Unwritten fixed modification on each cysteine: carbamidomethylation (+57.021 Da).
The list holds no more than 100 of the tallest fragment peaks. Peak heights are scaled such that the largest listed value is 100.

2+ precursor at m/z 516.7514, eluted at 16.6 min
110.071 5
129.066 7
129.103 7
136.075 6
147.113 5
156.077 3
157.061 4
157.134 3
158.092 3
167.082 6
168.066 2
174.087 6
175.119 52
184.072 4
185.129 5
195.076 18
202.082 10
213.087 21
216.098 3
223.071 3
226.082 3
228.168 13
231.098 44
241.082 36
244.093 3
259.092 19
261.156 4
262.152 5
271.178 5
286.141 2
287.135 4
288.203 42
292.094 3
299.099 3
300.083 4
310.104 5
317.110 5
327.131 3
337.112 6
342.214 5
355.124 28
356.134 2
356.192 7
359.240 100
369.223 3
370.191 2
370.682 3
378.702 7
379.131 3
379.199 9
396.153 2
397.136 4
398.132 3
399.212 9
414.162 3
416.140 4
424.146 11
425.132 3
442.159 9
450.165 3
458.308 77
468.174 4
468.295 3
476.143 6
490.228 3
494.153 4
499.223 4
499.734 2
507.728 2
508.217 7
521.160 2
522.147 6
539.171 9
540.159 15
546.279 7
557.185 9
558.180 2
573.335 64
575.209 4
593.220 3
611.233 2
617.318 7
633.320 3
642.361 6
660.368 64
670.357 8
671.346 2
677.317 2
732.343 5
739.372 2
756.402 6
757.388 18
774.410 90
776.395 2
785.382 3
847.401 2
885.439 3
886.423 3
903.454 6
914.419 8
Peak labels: y1 +R 175.119; y2 +I 288.203; y3 +A 359.240; y4 +V 458.308; y5 +D 573.335; y6 +S 660.368; y7 +N 774.410; y8 +E 903.454; b2 +EE 259.092; y1-NH3 158.092; y2-NH3 271.178; y3-NH3 342.214; y6-H2O 642.361; y7-H2O 756.402; y7-NH3 757.388; y7-H2O^2+ 378.702; y7-NH3^2+ 379.199; y8-H2O 885.439; y8-NH3 886.423; b2-H2O 241.082; b3-H2O 355.124; b4-H2O 442.159; b5-H2O 557.185; a2 231.098; int(AI-CO) 157.134; int(NS-CO) 174.087; int(NS-H2O) 184.072; int(AI) 185.129; int(NS) 202.082; int(EN-CO) 216.098; int(EN-H2O) 226.082; int(EN) 244.093; int(DVA) 286.141; int(NSD-H2O) 299.099; int(NSD) 317.110
Best candidate: EENSDVAIR (confidence 99%)
Mods: none | Molecular formula: C41H69N13O18 | Theoretical neutral mass: 1031.4884 Da | Mass error: -0.1 ppm | Share of listed intensity explained: 70% | Bond coverage: 8 of 8 | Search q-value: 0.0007 | Measured neutral mass: 1031.488 Da | Order not shown by the fragments: none

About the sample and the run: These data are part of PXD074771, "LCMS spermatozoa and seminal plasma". Species of origin: Equus caballus. The sample: material: spermatozoa (semen pellet). Enzymatic digestion was performed using trypsin. The instrument was Q Exactive HF, and the fragmentation method was HCD.